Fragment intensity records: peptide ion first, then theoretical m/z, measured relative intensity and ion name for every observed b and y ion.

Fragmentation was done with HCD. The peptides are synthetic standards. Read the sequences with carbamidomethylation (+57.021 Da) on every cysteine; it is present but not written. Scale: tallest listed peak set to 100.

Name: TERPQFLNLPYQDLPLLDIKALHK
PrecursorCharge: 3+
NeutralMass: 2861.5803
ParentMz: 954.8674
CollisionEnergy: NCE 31
moz: [1147.720, 1099.589, 574.364, 986.505, 550.298, 1602.791, 493.756, 801.899, 824.499, 709.472, 1359.706, 872.462, 937.583, 1375.831, 882.506, 284.172, 1715.875, 759.378, 1050.667, 630.906, 468.293, 596.388, 387.199, 598.825, 1260.804, 469.295, 147.113, 858.441, 612.310, 1764.005, 752.448, 397.256, 436.735, 1503.889, 939.048, 744.386, 963.510, 1666.953, 688.419]
relInt: [100, 98, 49, 40, 25, 21, 19, 18, 17, 15, 15, 14, 14, 14, 14, 13, 12, 12, 12, 11, 11, 10, 10, 9, 7, 7, 7, 6, 5, 5, 5, 5, 4, 4, 4, 3, 3, 2, 2]
label: ["y_10", "b_9", "y_10 2+", "b_8", "b_9 2+", "b_13", "b_8 2+", "b_13 2+", "y_7", "y_6", "b_11", "b_7", "y_8", "y_12", "y_15 2+", "y_2", "b_14", "b_6", "y_9", "y_11 2+", "y_4", "y_5", "b_3", "b_10 2+", "y_11", "y_8 2+", "y_1", "b_14 2+", "b_5", "y_15", "y_13 2+", "y_3", "b_7 2+", "y_13", "y_16 2+", "b_12 2+", "b_16 2+", "y_14", "y_12 2+"]

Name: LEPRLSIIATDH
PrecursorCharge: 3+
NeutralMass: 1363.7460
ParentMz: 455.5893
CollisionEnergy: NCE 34
moz: [156.077, 561.817, 271.104, 443.188, 243.134, 372.151, 696.404, 556.273, 809.488, 626.338, 496.288, 756.389, 278.640, 513.291, 609.372, 348.706, 922.572, 222.098, 248.648]
relInt: [100, 74, 36, 32, 24, 21, 15, 12, 12, 4, 2, 1, 1, 1, 1, 1, 1, 1, 1]
label: ["y_1", "y_10 2+", "y_2", "y_4", "b_2", "y_3", "b_6", "y_5", "b_7", "y_11 2+", "b_4", "y_7", "y_5 2+", "y_9 2+", "b_5", "b_6 2+", "b_8", "y_4 2+", "b_4 2+"]

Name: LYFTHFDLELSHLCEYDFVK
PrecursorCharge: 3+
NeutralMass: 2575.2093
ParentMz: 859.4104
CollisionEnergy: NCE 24
moz: [1026.480, 1150.538, 957.951, 1077.004, 277.155, 1092.491, 1166.552, 1073.497, 960.413, 147.113, 809.398, 393.250, 752.367, 826.903, 1166.025, 605.782, 924.425, 1215.559, 884.417, 662.330, 705.840, 808.909, 424.223, 1366.668, 649.298, 246.181, 525.271, 800.383, 1232.070, 1279.636, 953.446, 583.779, 671.340, 1297.588, 770.361, 462.716]
relInt: [100, 92, 91, 82, 78, 78, 70, 50, 48, 45, 43, 41, 39, 33, 33, 32, 30, 30, 28, 25, 25, 23, 23, 20, 18, 15, 14, 13, 13, 12, 12, 11, 10, 10, 9, 8]
label: ["y_16 2+", "y_18 2+", "y_15 2+", "y_17 2+", "b_2", "b_17 2+", "b_9", "y_8", "y_7", "y_1", "b_6", "y_3", "b_12 2+", "y_13 2+", "b_18 2+", "y_9 2+", "b_7", "b_19 2+", "y_14 2+", "b_5", "y_11 2+", "b_13 2+", "b_3", "b_11", "y_10 2+", "y_2", "b_4", "y_6", "y_19 2+", "b_10", "b_15 2+", "b_9 2+", "y_5", "y_10", "y_12 2+", "b_7 2+"]

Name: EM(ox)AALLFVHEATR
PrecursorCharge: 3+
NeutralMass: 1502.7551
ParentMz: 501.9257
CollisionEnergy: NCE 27
moz: [614.346, 486.767, 543.309, 578.827, 430.225, 613.305, 859.442, 712.374, 307.156, 476.246, 356.690, 972.526, 277.085, 347.204, 687.864, 175.119, 645.328, 348.122, 276.167, 532.244, 792.396, 419.159, 1085.610]
relInt: [100, 79, 73, 49, 44, 39, 26, 23, 21, 17, 14, 9, 8, 6, 3, 2, 2, 2, 2, 1, 1, 1, 1]
label: ["y_11 2+", "y_8 2+", "y_9 2+", "y_10 2+", "y_7 2+", "y_5", "y_7", "y_6", "y_5 2+", "y_4", "y_6 2+", "y_8", "b_2", "y_3", "y_12 2+", "y_1", "b_6", "b_3", "y_2", "b_5", "b_7", "b_4", "y_9"]

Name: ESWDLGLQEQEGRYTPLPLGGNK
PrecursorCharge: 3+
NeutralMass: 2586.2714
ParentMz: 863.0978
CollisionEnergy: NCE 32
moz: [585.336, 979.010, 375.199, 795.472, 1035.553, 893.958, 1093.066, 829.928, 950.500, 518.188, 318.177, 261.156, 217.082, 765.407, 636.857, 147.113, 488.283, 701.378, 1272.706, 896.520, 1186.106, 1401.749, 1658.850, 1529.807, 403.161, 698.420, 1059.583, 1786.908, 688.294, 631.272, 1229.622, 608.346]
relInt: [100, 78, 40, 31, 26, 24, 22, 20, 17, 15, 13, 11, 10, 10, 9, 6, 6, 6, 5, 5, 5, 4, 3, 3, 3, 3, 3, 2, 2, 1, 1, 1]
label: ["y_6", "y_18 2+", "y_4", "y_8", "y_19 2+", "y_16 2+", "y_20 2+", "y_15 2+", "y_17 2+", "b_4", "y_3", "y_2", "b_2", "y_14 2+", "y_12 2+", "y_1", "y_5", "y_13 2+", "y_12", "y_9", "y_21 2+", "y_13", "y_15", "y_14", "b_3", "y_7", "y_10", "y_16", "b_6", "b_5", "y_22 2+", "y_11 2+"]

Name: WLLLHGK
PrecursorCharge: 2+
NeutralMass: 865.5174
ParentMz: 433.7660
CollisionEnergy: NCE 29
moz: [567.361, 341.193, 680.445, 454.277, 300.171, 204.134, 147.113, 413.255, 720.419, 340.726]
relInt: [100, 63, 60, 25, 24, 18, 7, 5, 2, 1]
label: ["y_5", "y_3", "y_6", "y_4", "b_2", "y_2", "y_1", "b_3", "b_6", "y_6 2+"]

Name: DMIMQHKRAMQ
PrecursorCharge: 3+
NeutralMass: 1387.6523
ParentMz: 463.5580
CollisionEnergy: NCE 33
moz: [571.800, 147.076, 515.258, 770.409, 385.708, 633.350, 247.075, 898.468, 449.737, 505.255, 556.279, 1029.508, 360.159, 278.117]
relInt: [100, 79, 77, 29, 22, 19, 16, 14, 13, 13, 3, 3, 2, 2]
label: ["y_9 2+", "y_1", "y_8 2+", "y_6", "y_6 2+", "y_5", "b_2", "y_7", "y_7 2+", "y_4", "b_9 2+", "y_8", "b_3", "y_2"]

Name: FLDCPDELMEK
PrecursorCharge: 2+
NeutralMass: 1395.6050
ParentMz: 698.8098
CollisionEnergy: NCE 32
moz: [861.402, 261.160, 376.187, 147.113, 407.196, 1136.460, 520.280, 649.323, 276.155, 764.349, 511.220]
relInt: [100, 87, 58, 50, 40, 34, 30, 28, 20, 14, 11]
label: ["y_7", "b_2", "b_3", "y_1", "y_3", "y_9", "y_4", "y_5", "y_2", "y_6", "y_8 2+"]

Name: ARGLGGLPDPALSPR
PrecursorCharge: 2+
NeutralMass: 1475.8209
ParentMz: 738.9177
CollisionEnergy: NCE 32
moz: [640.378, 837.458, 852.457, 1249.690, 1079.584, 272.172, 228.146, 625.378, 1118.632, 1005.548, 1205.664, 503.277, 175.119, 359.204, 1022.563, 755.405, 455.272]
relInt: [100, 88, 7, 5, 3, 3, 3, 3, 2, 2, 2, 1, 1, 1, 1, 1, 1]
label: ["y_6", "b_9", "y_8", "y_13", "y_11", "y_2", "b_2", "b_7", "b_12", "b_11", "b_13", "b_11 2+", "y_1", "y_3", "y_10", "y_7", "b_5"]

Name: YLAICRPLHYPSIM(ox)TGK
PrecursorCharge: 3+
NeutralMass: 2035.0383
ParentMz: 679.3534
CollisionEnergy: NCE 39
moz: [277.155, 147.113, 749.386, 204.134, 305.182, 348.192, 987.544, 1124.603, 652.333, 452.217, 562.805, 777.408, 1259.645]
relInt: [100, 85, 61, 56, 47, 39, 37, 33, 29, 28, 19, 18, 17]
label: ["b_2", "y_1", "y_7", "y_2", "y_3", "b_3", "b_8", "b_9", "y_6", "y_4", "b_9 2+", "b_6", "y_11"]

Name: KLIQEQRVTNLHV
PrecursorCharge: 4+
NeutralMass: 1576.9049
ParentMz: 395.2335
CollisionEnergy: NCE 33
moz: [255.145, 242.186, 355.270, 118.086, 483.778, 548.299, 419.748, 368.229, 482.272, 583.320, 682.388, 448.769, 483.329]
relInt: [100, 57, 57, 44, 34, 24, 17, 16, 13, 12, 10, 9, 3]
label: ["y_2", "b_2", "b_3", "y_1", "y_8 2+", "y_9 2+", "y_7 2+", "y_3", "y_4", "y_5", "y_6", "b_7 2+", "b_4"]

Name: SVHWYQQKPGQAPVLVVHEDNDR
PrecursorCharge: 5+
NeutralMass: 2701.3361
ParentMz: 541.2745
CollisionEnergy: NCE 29
moz: [548.773, 646.833, 549.281, 431.558, 393.162, 785.317, 884.386, 598.307, 442.696, 648.258, 705.849, 492.231, 324.167, 983.454, 510.246, 929.426, 670.331, 673.309, 519.216, 175.119, 801.368, 606.301, 404.189, 1096.538, 823.418, 447.223, 401.188, 682.352, 754.376, 404.537, 455.237, 746.381, 337.158, 187.108, 803.910, 1057.521, 872.442, 529.264]
relInt: [100, 88, 55, 53, 50, 49, 47, 45, 41, 36, 33, 30, 28, 23, 23, 23, 23, 20, 16, 15, 15, 14, 13, 12, 10, 8, 7, 6, 6, 6, 5, 5, 5, 5, 4, 4, 4, 4]
label: ["y_9 2+", "y_11 2+", "y_15 3+", "y_11 3+", "y_6 2+", "y_6", "y_7", "y_10 2+", "y_7 2+", "y_5", "b_12 2+", "y_8 2+", "b_3", "y_8", "b_4", "b_7", "b_11 2+", "b_5", "y_4", "y_1", "b_6", "b_10 2+", "y_3", "y_9", "y_15 2+", "b_11 3+", "b_6 2+", "y_12 2+", "b_13 2+", "b_10 3+", "y_12 3+", "y_13 2+", "b_5 2+", "b_2", "b_14 2+", "b_8", "y_22 3+", "b_8 2+"]

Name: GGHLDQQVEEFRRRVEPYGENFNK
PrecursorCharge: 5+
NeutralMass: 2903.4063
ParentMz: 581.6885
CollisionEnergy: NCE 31
moz: [252.109, 147.113, 833.070, 766.386, 723.699, 480.220, 522.267, 690.677, 261.156, 708.331, 365.193, 795.056, 608.279, 646.329, 408.224, 304.643, 736.337, 603.315, 968.447, 651.310, 752.042, 368.672, 847.414, 570.292, 115.050, 131.081, 240.614]
relInt: [100, 93, 65, 60, 54, 50, 44, 42, 42, 38, 36, 35, 31, 30, 26, 25, 20, 19, 18, 17, 14, 11, 11, 9, 7, 6, 5]
label: ["b_3", "y_1", "b_21 3+", "y_18 3+", "y_17 3+", "b_5", "y_4", "y_16 3+", "y_2", "y_6", "b_4", "b_20 3+", "b_6", "b_16 3+", "y_3", "b_6 2+", "b_7", "b_15 3+", "y_8", "y_5", "b_19 3+", "b_7 2+", "y_20 3+", "b_14 3+", "b_2", "y_2 2+", "b_5 2+"]

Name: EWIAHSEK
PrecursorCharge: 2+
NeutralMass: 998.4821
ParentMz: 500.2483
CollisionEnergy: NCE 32
moz: [571.283, 684.367, 500.246, 363.187, 147.113, 316.129, 724.341, 342.687, 286.145, 870.447, 435.727, 853.384, 250.627, 429.213]
relInt: [100, 79, 59, 38, 22, 18, 15, 15, 7, 6, 6, 4, 4, 2]
label: ["y_5", "y_6", "y_4", "y_3", "y_1", "b_2", "b_6", "y_6 2+", "y_5 2+", "y_7", "y_7 2+", "b_7", "y_4 2+", "b_3"]